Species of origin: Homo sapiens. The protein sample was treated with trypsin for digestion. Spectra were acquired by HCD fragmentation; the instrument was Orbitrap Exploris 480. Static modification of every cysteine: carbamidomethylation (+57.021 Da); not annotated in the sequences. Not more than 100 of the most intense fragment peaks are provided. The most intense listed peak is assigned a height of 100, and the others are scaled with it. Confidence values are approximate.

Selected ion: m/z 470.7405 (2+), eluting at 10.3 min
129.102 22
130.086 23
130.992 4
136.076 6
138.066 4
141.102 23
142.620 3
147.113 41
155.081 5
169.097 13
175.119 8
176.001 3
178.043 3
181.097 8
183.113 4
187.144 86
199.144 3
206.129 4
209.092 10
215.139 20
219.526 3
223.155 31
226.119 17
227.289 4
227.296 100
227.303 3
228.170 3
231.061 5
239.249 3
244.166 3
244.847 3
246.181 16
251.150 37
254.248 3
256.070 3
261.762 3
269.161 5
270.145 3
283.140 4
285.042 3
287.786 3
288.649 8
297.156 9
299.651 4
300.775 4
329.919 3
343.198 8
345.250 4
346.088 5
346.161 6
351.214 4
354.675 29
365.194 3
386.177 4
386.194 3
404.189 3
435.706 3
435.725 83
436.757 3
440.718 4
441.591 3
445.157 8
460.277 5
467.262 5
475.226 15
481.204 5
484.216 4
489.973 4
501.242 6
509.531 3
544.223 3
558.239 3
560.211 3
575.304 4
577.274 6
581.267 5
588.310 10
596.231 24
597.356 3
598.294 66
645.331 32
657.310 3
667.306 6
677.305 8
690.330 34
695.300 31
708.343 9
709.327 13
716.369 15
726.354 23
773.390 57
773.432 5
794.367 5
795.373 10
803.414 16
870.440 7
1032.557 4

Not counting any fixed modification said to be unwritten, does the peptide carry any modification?
Yes. To be listed: deamidation on N3.

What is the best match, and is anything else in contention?
#1 HLN(+0.98)DDVVK, very strong

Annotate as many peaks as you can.
y(1)-H2O at 129.102 | y(1)-NH3 at 130.086 | y(1) at 147.113 | a(2) at 223.155 | y(2)-H2O at 228.170 | y(2) at 246.181 | b(2) at 251.150 | y(3) at 345.250 | int(N(+0.98)DD) at 346.088 | int(N(+0.98)DDV) at 445.157 | y(4) at 460.277 | b(4) at 481.204 | y(5) at 575.304 | b(5) at 596.231 | a(6) at 667.306 | y(6) at 690.330 | b(6) at 695.300 | b(7) at 794.367 | y(7) at 803.414

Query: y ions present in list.
y1, y2, y3, y4, y5, y6 and y7.

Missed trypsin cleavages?
The peptide contains none.